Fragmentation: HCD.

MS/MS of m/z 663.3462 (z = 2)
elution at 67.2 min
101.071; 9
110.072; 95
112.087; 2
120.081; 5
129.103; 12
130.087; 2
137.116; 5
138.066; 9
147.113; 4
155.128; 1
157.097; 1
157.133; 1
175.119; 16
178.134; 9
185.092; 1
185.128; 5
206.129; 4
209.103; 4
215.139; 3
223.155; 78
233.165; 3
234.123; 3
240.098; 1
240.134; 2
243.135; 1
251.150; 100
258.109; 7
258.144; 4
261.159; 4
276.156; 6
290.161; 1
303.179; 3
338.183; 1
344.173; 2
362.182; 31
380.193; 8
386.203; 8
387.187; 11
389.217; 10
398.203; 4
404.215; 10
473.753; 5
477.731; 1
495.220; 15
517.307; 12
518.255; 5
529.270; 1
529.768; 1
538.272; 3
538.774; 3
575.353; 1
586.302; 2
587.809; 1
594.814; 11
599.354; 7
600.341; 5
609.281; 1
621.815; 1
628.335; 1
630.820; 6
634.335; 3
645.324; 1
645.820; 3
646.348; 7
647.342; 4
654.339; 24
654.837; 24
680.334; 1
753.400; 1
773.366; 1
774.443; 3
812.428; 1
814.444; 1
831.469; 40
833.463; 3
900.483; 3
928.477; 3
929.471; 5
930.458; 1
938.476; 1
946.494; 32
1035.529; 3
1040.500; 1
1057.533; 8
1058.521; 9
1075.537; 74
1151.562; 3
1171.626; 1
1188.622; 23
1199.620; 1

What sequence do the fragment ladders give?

Taking the precursor at m/z 663.3462 with its charge of 2+, we get a neutral mass of 1324.678 Da.

y fragments, read from the C-terminus, starting with one water and one proton (19.018):
y1 175.119: +156.101 = R
y2 303.179: +128.060 = Q
y4 517.307: +214.128 = a mass that would fit L/I + T
y5 646.348: +129.041 = E
y6 774.443: +128.095 = K
y7 831.469: +57.026 = G
y8 946.494: +115.025 = a gap consistent with D
y9 1075.537: +129.043 = E
y10 1188.622: +113.085 = L/I
Gap between the last y ion and the whole peptide (MH+): 137.06 = H

Here is the b series, read from the N-terminus and starting from a proton (1.007):
b2 251.150: +250.143 = a mass that would fit H + L/I
b3 380.193: +129.043 = E
b4 495.220: +115.027 = a gap consistent with D
b6 680.334: +185.114 = a mass that would fit G + K
b? 1151.562: +471.228 = a gap, not read here
From the last b ion up to MH+ less water: 156.11 = R

Result: HLE<115.027>GKE<214.128>QR, incomplete where a mass is shown. Mass does not tell L from I, so L stands for either.

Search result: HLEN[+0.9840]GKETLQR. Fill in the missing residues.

115.027: N[+0.9840], 115.027 by calculation
214.128: TL, 214.132 by calculation
Calculated mass 1324.674 Da; observed 1324.678 Da.

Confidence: firm, 99%
Ion assignments:
m/z 175.119: y1
m/z 303.179: y2
m/z 517.307: y4
m/z 646.348: y5
m/z 774.443: y6
m/z 831.469: y7
m/z 946.494: y8
m/z 473.753: y8++
m/z 1075.537: y9
m/z 538.272: y9++
m/z 1188.622: y10
m/z 594.814: y10++
m/z 251.150: b2
m/z 380.193: b3
m/z 495.220: b4
m/z 680.334: b6
m/z 1151.562: b10
m/z 628.335: y5-H2O
m/z 814.444: y7-NH3
m/z 928.477: y8-H2O
m/z 929.471: y8-NH3
m/z 1057.533: y9-H2O
m/z 1058.521: y9-NH3
m/z 529.270: y9-H2O++
m/z 586.302: y10-NH3++
m/z 362.182: b3-H2O
m/z 223.155: a2
m/z 654.339: precursor-H2O++
m/z 654.837: precursor-NH3++
m/z 215.139: TL internal
m/z 240.134: KE-H2O internal
m/z 243.135: LE internal
m/z 258.144: KE internal
m/z 101.071: Q immonium
m/z 110.072: H immonium
m/z 112.087: R-NH3 immonium
m/z 529.768: y9-H2O++ isotope
m/z 538.774: y9++ isotope